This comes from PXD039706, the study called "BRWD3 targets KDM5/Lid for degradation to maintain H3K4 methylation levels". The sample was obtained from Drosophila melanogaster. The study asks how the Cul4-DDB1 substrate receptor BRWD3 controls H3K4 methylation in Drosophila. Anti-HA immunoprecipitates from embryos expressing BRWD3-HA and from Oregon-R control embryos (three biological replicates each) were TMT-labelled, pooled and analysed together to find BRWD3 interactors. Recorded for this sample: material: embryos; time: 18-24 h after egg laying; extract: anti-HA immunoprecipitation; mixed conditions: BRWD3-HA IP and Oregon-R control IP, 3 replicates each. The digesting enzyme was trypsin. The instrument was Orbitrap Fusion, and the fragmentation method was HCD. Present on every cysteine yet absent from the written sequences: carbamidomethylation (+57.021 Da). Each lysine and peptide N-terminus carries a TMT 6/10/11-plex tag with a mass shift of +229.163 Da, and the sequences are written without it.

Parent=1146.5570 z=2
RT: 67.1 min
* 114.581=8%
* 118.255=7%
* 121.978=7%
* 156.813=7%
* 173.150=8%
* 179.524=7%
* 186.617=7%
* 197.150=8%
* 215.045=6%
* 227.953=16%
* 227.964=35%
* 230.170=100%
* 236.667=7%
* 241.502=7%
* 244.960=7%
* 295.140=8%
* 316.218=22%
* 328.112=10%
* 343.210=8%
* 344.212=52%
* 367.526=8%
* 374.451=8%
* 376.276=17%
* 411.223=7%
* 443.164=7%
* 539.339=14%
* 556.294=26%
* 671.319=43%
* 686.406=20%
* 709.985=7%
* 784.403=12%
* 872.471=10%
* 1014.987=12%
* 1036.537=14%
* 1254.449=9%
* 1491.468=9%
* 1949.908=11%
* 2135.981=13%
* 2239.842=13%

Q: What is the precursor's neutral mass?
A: 2291.099 Da, i.e. (m/z − 1.00728) × 2.

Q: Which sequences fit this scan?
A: NPDDISQEEYGEFYK, 99%

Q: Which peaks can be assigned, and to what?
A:
230.17,tag ion
316.22,a_1
328.11,int. PDD
344.21,b_1
376.28,y_1
539.34,y_2
556.29,b_3
671.32,b_4
686.41,y_3
784.40,b_5
872.47,y_5

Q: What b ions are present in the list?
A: b1, b3, b4 and b5.

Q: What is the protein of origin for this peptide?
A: Heat shock protein 83 (Hsp83, P02828), residues 285 to 299.